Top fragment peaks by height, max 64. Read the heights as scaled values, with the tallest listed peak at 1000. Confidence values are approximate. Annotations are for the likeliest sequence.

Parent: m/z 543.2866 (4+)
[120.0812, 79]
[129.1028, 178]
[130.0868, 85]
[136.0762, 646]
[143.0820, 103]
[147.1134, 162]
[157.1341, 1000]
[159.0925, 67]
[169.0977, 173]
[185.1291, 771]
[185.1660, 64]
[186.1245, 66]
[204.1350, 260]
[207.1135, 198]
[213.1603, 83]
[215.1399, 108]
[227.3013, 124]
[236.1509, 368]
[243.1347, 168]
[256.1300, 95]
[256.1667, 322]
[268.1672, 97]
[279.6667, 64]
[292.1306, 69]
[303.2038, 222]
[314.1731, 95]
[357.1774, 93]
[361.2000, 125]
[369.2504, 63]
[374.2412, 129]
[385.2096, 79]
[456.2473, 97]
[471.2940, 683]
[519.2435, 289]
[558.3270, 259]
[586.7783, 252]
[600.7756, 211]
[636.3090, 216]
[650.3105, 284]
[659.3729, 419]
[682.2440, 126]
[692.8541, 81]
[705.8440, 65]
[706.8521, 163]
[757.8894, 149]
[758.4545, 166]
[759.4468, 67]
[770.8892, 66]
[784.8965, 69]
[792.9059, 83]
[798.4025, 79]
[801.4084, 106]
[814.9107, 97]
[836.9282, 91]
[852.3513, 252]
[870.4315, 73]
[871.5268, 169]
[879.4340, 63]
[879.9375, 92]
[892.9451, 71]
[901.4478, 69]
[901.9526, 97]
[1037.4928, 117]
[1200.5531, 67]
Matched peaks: nothing assigned
Peptide: no reliable match
Measured neutral mass: 2169.117 Da

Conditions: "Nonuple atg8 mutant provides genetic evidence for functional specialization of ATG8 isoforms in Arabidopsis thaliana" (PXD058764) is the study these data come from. The analysed material came from Arabidopsis thaliana. The proteins were cleaved with trypsin. Instrument = Orbitrap Exploris 480; fragmentation = HCD.